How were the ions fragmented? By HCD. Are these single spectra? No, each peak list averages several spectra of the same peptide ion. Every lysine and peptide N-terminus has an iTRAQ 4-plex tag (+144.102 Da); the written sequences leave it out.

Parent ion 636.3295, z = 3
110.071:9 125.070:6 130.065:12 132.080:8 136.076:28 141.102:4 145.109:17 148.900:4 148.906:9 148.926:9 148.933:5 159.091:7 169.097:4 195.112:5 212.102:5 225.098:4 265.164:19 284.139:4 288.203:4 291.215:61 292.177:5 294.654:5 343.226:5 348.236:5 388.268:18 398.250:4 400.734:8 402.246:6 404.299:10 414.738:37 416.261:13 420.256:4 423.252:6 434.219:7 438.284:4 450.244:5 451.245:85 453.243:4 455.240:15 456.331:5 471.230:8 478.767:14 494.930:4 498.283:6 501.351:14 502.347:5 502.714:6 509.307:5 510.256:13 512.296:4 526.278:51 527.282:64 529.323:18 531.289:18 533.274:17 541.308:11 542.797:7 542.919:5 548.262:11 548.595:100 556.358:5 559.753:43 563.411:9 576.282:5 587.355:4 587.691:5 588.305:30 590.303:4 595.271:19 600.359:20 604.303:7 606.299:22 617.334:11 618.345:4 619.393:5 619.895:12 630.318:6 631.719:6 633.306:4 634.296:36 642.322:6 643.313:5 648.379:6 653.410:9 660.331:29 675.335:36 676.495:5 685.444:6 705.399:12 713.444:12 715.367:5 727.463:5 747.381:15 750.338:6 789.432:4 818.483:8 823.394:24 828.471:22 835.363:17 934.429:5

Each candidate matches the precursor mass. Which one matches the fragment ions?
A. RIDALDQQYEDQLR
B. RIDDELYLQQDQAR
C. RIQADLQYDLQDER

Selected: A, RIDALDQQYEDQLR.

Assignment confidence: 99%
Explained peaks: [(414.738, "b(6)(2+)"), (660.331, "y(5)"), (136.076, "imm(Y)"), (823.394, "y(6)"), (828.471, "b(6)"), (600.359, "b(4)"), (265.164, "b(3)(2+)"), (529.323, "b(3)"), (531.289, "y(4)"), (145.109, "intact tag"), (478.767, "b(7)(2+)"), (416.261, "y(3)"), (713.444, "b(5)"), (542.797, "b(8)(2+)"), (642.322, "y(5)-H2O"), (685.444, "a(5)"), (934.429, "y(7)-NH3"), (398.250, "y(3)-H2O"), (288.203, "y(2)"), (512.296, "b(3)-NH3")]